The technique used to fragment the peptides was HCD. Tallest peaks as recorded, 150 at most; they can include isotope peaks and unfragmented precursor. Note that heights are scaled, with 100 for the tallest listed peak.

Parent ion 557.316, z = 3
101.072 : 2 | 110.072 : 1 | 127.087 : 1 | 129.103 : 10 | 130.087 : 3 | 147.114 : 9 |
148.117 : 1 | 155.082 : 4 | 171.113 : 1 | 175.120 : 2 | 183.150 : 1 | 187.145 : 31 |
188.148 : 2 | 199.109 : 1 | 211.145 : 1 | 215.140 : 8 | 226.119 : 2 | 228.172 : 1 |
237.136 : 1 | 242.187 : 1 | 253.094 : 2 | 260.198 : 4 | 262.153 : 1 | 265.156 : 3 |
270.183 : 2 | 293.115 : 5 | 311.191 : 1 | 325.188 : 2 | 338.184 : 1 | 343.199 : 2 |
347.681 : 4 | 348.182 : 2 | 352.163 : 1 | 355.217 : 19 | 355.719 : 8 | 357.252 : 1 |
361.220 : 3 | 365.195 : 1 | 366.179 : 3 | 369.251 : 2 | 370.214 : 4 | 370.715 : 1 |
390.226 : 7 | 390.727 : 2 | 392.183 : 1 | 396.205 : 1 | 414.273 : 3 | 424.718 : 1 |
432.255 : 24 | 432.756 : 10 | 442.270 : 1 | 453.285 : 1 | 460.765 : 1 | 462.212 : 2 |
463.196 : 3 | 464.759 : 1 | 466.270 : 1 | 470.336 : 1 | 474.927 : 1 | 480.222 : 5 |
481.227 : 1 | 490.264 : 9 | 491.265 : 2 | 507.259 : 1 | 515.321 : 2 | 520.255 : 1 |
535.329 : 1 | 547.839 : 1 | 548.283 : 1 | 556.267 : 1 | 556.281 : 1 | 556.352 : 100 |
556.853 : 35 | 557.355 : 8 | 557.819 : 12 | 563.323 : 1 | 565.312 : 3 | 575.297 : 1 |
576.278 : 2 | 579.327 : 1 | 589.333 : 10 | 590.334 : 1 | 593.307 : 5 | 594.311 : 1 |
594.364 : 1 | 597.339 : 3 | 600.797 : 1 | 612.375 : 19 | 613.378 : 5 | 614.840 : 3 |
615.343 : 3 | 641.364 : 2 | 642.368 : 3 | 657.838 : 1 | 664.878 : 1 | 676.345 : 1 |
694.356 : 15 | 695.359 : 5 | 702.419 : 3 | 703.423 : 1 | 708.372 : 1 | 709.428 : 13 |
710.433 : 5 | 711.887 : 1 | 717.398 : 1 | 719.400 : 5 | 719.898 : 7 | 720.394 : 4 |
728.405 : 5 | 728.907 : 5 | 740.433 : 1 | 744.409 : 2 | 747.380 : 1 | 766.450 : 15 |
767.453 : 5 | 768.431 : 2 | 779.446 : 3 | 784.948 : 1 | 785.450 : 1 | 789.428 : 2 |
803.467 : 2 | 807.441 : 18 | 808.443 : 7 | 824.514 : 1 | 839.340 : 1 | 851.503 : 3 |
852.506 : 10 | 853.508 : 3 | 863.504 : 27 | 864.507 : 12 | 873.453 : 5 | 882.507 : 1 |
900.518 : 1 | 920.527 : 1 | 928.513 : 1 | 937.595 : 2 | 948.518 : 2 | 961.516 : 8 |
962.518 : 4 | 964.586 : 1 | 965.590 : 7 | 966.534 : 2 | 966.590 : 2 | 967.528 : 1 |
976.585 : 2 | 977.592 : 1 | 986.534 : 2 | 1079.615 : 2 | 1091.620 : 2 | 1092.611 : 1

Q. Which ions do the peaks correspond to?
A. 147.114 [y1 +K], 260.198 [y2 +I], 357.252 [y3 +P], 414.273 [y4 +G], 515.321 [y5 +T], 612.375 [y6 +P], 709.428 [y7 +P], 355.217 [y7++], 766.450 [y8 +G], 863.504 [y9 +P], 432.255 [y9++], 976.585 [y10 +I], 1091.620 [y11 +D], 614.840 [y12++ +H], 728.405 [y14++ +QV], 784.948 [y15++ +I], 215.140 [b2 +TI], 343.199 [b3 +Q], 442.270 [b4 +V], 579.327 [b5 +H], 694.356 [b6 +D], 347.681 [b6++], 807.441 [b7 +I], 961.516 [b9 +PG], 129.103 [y1-H2O], 130.087 [y1-NH3], 242.187 [y2-H2O], 594.364 [y6-H2O], 719.400 [y14-H2O++], 719.898 [y14-NH3++], 325.188 [b3-H2O], 676.345 [b6-H2O], 789.428 [b7-H2O], 187.145 [a2], 779.446 [a7], 127.087 [int PG-CO], 155.082 [int PG], 171.113 [int PT-CO], 183.150 [int IP-CO], 199.109 [int PT], 211.145 [int IP], 237.136 [int VH], 253.094 [int HD], 352.163 [int VHD], 365.195 [int QVH], 366.179 [int HDI], 466.270 [int PTGPI], 480.222 [int QVHD], 507.259 [int PGPPTG], 563.323 [int PPTGPI], 101.072 [imm. Q], 110.072 [imm. H], 148.117 [y1 M+1], 188.148 [a2 M+1], 348.182 [b6++ M+1], 355.719 [y7++ M+1], 432.756 [y9++ M+1], 481.227 [int QVHD M+1], 613.378 [y6 M+1], 615.343 [y12++ M+1], 695.359 [b6 M+1], 710.433 [y7 M+1], 720.394 [y14-NH3++ M+1], 728.907 [y14++ M+1], 767.453 [y8 M+1], 785.450 [y15++ M+1], 808.443 [b7 M+1], 864.507 [y9 M+1], 962.518 [b9 M+1], 977.592 [y10 M+1]

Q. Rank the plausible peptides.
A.
#1 TIQVHDIPGPPTGPIK (0.99)

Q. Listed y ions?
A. y1, y2, y3, y4, y5, y6, y7, y8, y9, y10, y11, y12, y14 and y15.

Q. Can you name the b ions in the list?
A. b2, b3, b4, b5, b6, b7 and b9.

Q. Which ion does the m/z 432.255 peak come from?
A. For m/z 432.255, the assignment is y9++: the last 9 residues (PGPPTGPIK), charge 2+.